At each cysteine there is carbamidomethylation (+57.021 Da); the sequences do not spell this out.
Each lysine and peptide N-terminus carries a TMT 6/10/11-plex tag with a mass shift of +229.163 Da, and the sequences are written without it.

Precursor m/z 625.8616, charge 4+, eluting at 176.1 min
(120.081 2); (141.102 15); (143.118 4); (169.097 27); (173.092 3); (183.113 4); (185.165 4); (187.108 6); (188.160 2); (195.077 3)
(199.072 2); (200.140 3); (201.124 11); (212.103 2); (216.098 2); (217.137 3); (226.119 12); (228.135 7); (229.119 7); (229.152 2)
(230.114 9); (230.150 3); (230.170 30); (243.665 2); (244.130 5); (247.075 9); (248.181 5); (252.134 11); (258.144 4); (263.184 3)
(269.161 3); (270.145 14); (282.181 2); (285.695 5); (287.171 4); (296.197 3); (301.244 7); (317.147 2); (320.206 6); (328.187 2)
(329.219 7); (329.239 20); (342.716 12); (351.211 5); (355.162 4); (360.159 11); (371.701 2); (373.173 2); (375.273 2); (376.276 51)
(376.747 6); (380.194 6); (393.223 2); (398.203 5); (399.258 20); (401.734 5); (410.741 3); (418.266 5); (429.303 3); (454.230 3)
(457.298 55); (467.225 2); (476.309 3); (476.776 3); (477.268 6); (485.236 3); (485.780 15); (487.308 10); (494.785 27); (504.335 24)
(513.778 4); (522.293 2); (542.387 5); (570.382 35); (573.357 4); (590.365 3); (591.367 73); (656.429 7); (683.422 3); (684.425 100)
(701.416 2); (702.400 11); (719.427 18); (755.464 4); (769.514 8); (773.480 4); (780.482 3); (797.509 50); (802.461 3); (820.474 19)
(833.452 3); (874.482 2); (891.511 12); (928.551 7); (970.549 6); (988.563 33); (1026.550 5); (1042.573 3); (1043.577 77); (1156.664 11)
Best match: VQLNLMDLVSGIPATQSQK (99%)
PTMs: only the fixed ones | Elemental formula: C104[13C]8H192N26[15N]2O33S | Error: +1.5 ppm | Intensity explained: 84% | Bonds covered: 15 of 18 | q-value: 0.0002 | Neutral mass: 2499.417 Da | Stretches of unproven order: V9-I12
Peaks accounted for:
  141.102 int. PA-CO
  169.097 int. PA
  173.092 int. AT
  187.108 int. VS
  200.140 int. LN-CO
  201.124 int. DL-CO
  212.103 int. TQ-H2O
  216.098 int. QS
  226.119 int. VSG-H2O
  228.135 int. LN
  229.119 int. DL
  230.114 int. TQ
  230.170 cleaved tag
  244.130 int. VSG
  247.075 int. MD
  252.134 int. PAT-H2O
  258.144 int. SGI
  270.145 int. PAT
  282.181 int. IPA
  301.244 a1
  317.147 int. TQS
  328.187 int. DLV
  329.239 b1
  351.211 y4-H2O++
  360.159 int. LMD
  376.276 y1
  398.203 int. PATQ
  401.734 y5-H2O++
  410.741 y5++
  429.303 a2
  457.298 b2
  485.236 int. PATQS
  485.780 y7-H2O++
  487.308 y2-NH3
  494.785 y7++
  504.335 y2
  542.387 a3
  570.382 b3
  573.357 y3-H2O
  591.367 y3
  656.429 a4
  684.425 b4
  701.416 y4-H2O
  702.400 y4-NH3
  719.427 y4
  769.514 a5
  780.482 b5-NH3
  797.509 b5
  802.461 y5-H2O
  820.474 y5
  874.482 y6-NH3
  891.511 y6
  928.551 b6
  970.549 y7-H2O
  988.563 y7
  1026.550 b7-NH3
  1043.577 b7
  1156.664 b8

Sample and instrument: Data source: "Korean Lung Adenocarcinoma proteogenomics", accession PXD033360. organism=Homo sapiens. Experimental condition: material: lung tissue; clinical group: never-smoker lung adenocarcinoma without EGFR or ALK alteration; extract: tryptic peptides, high-pH reversed-phase fraction, global proteome; fraction: 1. Protease used: trypsin. Instrument: Q Exactive (fragmentation by HCD).